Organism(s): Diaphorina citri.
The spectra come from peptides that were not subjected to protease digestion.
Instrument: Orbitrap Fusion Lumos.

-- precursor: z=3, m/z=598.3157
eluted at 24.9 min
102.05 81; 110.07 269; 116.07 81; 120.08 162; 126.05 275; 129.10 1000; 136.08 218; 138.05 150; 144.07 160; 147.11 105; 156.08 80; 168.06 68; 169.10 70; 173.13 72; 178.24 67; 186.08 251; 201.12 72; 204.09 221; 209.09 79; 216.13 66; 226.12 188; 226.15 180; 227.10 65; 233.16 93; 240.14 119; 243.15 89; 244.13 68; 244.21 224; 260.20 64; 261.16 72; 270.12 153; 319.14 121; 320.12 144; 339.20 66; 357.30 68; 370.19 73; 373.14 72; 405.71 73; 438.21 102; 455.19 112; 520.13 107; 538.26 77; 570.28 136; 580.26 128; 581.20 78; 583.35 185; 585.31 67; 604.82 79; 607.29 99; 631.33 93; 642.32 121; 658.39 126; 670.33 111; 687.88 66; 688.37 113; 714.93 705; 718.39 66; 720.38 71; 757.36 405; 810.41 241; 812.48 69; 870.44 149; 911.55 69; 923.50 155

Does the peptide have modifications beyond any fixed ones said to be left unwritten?
No modification to report.

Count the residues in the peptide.
17 amino acid residues.

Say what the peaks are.
immonium H: 110.07
b2-NH3: 226.12
b2: 243.15
y2: 270.12
int(IGPA): 339.20
b7++: 370.19
b8++: 405.71
b4-NH3: 455.19
b5: 585.31
y12++: 604.82
b6: 642.32
y6: 670.33
y14++: 718.39
y7: 757.36
b8: 810.41
y8: 870.44
b9: 923.50

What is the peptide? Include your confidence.
1) NKDNIGPAIISASNKHN [almost certain]

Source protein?
CDGSH iron-sulfur domain-containing protein 2 homologue (LOC103522229, A0A3Q0JNL0), residues 116 to 132.

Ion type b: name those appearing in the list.
b2, b5, b6, b7, b8 and b9.

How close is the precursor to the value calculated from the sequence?
The calculated m/z is 598.3149, so the error is +1.4 ppm.